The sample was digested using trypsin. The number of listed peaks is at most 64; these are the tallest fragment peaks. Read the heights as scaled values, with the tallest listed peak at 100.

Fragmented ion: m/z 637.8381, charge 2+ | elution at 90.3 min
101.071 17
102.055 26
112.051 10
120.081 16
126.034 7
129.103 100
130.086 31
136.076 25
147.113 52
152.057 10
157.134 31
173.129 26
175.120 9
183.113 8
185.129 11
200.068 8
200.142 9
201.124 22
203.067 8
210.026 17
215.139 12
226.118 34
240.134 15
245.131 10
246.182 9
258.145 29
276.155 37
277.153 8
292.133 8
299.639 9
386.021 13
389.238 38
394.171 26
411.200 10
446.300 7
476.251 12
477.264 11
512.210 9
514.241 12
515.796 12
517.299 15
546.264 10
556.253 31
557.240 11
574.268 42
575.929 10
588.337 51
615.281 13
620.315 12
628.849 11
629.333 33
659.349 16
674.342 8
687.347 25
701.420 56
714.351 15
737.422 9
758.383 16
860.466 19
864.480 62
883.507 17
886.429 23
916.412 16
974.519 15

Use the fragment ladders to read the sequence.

The precursor sits at m/z 637.8381 with charge 2+, so the neutral mass is 1273.662 Da.

In the y series, reading runs from the C-terminus and begins at water plus a proton (19.018):
y1 147.113: +128.095 = K
y2 276.155: +129.042 = E
y3 389.238: +113.083 = L/I
y4 517.299: +128.061 = Q
y5 588.337: +71.038 = A
y6 701.420: +113.083 = L/I
y7 864.480: +163.060 = Y
The whole peptide (MH+) lies 410.19 above the last y ion, matching a stretch of undetermined residues

b ladder (N-terminus first), start = proton (1.007):
b ion 411.200: +410.193 = a stretch of undetermined residues
b ion 574.268: +163.068 = Y
b ion 687.347: +113.079 = L/I
b ion 758.383: +71.036 = A

That gives [gap 410.193]YLAQLEK; these steps do not settle the rest. L = Leu or Ile.

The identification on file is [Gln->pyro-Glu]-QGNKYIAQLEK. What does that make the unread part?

410.193: [Gln->pyro-Glu]-QGNK, 410.191 by calculation
The peptide's calculated mass is 1273.667 Da.

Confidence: 99%
Peak annotations: Imm-Q (101.07); Imm-E (102.06); y1-H2O (129.10); y1-NH3 (130.09); Imm-Y (136.08); y1 (147.11); internal IA-CO (157.13); internal IA (185.13); y2-H2O (258.15); y2 (276.16); internal YI (277.15); y3 (389.24); b4-NH3 (394.17); b4 (411.20); internal YIAQ (476.25); y4 (517.30); a5 (546.26); b5-H2O (556.25); b5-NH3 (557.24); b5 (574.27); y5 (588.34); precursor-NH3++ (629.33); a6 (659.35); b6 (687.35); y6 (701.42); b7 (758.38); y7 (864.48)